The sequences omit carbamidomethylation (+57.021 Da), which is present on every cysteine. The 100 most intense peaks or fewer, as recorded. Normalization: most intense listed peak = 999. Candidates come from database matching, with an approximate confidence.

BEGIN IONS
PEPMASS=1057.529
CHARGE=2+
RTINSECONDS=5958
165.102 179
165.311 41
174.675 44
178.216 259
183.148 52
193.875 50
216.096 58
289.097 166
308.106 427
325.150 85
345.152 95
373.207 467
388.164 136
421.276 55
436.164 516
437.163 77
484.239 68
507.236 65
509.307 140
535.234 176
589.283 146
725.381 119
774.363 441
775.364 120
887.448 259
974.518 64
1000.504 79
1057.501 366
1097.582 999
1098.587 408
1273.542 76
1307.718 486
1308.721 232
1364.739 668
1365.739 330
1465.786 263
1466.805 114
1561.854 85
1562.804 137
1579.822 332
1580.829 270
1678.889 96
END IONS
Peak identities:
y3: 373.21
y5: 589.28
y7: 774.36
y8: 887.45
y10: 1097.58
y12: 1307.72
y13: 1364.74
y14: 1465.79
y15: 1579.82
y16: 1678.89
b2: 308.11
b3: 436.16
b4: 535.23
y4-H2O: 484.24
y15-NH3: 1562.80
a4: 507.24
int(NT): 216.10
int(CQ): 289.10
int(CQV): 388.16
int(PLLGQ): 509.31
b3 iso1: 437.16
y7 iso1: 775.36
y10 iso1: 1098.59
y12 iso1: 1308.72
y13 iso1: 1365.74
y15 iso1: 1580.83
ID: FCQVNTGPLPLLGQSEPEK
Probability correct: 99%
Mods: only the fixed ones
Theoretical neutral mass: 2113.0514 Da
Explained intensity: 81%
Cleavages seen: 11 of 18
Order not fixed by the main ion series: F1-C2, P8-L9, P10-L11, G13-Q14, S15-E16, P17-K19

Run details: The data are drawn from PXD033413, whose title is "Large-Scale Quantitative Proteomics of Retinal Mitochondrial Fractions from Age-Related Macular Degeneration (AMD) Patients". The specimen is from Homo sapiens. Sample conditions: material: retinal pigment epithelium, organelle-enriched fraction; clinical group: early AMD (Minnesota Grading System stage 2). Protease: trypsin. What were the spectra measured on? Orbitrap Fusion Lumos.